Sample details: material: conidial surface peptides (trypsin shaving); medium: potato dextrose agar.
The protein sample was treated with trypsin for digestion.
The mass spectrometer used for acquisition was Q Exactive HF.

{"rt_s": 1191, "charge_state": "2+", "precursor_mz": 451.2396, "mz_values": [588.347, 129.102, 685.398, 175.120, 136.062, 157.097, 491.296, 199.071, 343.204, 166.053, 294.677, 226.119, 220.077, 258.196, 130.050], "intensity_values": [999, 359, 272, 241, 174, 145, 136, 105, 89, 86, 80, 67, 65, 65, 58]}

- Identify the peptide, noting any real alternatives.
  1. [Acetyl]-SSPPTSKR - secure

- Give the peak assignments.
  130.050 b1; 175.120 y1; 199.071 b2-H2O; 294.677 y5++; 343.204 y6++; 491.296 y4; 588.347 y5; 685.398 y6

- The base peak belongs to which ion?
  m/z 588.347: y5, the last 5 residues (PTSKR), charge 1+.

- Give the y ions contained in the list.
  y1, y4, y5 and y6.

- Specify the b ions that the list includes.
  b1.